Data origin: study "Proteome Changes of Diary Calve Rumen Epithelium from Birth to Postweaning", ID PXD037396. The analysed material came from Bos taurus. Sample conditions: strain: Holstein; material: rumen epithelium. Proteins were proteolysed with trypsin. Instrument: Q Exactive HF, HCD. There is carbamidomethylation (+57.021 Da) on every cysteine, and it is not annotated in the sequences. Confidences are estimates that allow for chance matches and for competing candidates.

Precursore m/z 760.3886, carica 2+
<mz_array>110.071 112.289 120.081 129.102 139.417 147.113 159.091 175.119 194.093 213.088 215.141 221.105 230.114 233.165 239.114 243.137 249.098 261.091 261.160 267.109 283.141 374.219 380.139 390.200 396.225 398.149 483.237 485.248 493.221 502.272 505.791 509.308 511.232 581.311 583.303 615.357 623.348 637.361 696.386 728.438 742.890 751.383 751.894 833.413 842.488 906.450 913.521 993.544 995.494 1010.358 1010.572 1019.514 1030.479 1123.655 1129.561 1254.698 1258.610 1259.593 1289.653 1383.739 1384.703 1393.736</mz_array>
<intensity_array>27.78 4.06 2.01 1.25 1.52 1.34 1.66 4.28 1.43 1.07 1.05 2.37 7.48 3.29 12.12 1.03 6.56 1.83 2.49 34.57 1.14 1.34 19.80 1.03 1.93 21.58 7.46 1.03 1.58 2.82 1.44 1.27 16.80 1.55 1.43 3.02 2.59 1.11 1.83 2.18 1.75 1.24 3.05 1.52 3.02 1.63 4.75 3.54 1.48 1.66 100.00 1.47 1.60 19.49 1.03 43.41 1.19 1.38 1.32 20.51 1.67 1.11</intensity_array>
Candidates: unassigned
Neutral mass: 1518.763 Da